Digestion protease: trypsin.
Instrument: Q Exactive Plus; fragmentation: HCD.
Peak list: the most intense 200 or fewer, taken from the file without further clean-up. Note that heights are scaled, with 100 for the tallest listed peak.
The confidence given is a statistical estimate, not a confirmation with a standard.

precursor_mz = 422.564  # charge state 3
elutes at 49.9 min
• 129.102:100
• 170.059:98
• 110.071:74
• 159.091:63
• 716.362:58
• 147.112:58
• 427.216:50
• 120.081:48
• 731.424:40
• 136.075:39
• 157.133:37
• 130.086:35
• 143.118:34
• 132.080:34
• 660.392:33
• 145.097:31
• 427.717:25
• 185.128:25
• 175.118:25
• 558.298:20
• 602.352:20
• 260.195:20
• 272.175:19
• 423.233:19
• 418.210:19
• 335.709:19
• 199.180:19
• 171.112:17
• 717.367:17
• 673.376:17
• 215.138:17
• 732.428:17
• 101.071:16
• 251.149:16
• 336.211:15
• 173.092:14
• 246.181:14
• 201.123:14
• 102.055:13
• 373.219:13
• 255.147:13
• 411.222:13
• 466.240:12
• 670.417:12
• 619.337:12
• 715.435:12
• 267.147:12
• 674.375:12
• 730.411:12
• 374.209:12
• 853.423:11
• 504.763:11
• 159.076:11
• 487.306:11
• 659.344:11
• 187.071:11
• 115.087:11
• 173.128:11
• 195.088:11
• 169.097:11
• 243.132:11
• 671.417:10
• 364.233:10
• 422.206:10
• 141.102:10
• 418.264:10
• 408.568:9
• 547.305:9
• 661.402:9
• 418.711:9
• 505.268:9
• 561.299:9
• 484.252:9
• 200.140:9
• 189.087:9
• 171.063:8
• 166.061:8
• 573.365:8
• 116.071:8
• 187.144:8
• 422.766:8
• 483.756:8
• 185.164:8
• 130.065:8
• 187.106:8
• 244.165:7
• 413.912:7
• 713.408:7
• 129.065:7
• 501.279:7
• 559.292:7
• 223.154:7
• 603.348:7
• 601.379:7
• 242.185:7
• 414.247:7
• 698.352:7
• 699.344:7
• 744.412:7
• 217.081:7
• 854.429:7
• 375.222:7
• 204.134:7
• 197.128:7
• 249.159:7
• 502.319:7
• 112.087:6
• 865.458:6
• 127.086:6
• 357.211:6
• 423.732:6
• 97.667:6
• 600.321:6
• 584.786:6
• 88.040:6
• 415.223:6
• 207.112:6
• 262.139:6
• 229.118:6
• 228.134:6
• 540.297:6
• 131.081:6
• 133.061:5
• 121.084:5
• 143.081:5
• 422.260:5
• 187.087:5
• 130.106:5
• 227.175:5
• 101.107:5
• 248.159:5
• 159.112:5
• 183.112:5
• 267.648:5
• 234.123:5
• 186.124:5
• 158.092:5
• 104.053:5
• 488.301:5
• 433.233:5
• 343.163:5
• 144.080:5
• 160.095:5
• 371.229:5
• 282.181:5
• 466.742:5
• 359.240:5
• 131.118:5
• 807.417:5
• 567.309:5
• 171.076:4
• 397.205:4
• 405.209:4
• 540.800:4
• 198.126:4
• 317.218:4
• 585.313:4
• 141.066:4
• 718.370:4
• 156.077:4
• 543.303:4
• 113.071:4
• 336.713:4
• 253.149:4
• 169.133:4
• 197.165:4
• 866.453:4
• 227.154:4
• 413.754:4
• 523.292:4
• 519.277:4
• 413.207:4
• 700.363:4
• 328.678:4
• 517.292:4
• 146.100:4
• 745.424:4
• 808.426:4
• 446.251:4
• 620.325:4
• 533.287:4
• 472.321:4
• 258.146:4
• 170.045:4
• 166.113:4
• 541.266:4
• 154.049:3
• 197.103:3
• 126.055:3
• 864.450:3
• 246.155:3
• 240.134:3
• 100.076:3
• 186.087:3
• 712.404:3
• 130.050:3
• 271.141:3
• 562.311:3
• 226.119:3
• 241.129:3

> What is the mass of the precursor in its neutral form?
A neutral mass of 1264.670 Da follows from (m/z − 1.00728) × 3.

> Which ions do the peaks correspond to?
  116.071 y1
  272.175 y2
  373.219 y3
  501.279 y4
  558.298 y5
  659.344 y6
  716.362 y7
  853.423 y8
  427.216 y8^2
  483.756 y9^2
  540.297 y10^2
  255.147 y2-NH3
  484.252 y4-NH3
  541.266 y5-NH3
  271.141 y5-NH3^2
  698.352 y7-H2O
  699.344 y7-NH3
  418.210 y8-H2O^2
  364.233 internal ILH
  101.071 Q immonium
  110.071 H immonium
  112.087 R-NH3 immonium
  159.091 W immonium
  160.095 W immonium M+1
  418.711 y8-H2O^2 M+1
  427.717 y8^2 M+1
  540.800 y10^2 M+1
  717.367 y7 M+1
  718.370 y7 M+2
  854.429 y8 M+1

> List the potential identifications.
WILHGTGQTRP (0.99)

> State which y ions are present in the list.
y1, y2, y3, y4, y5, y6, y7, y8, y9 and y10.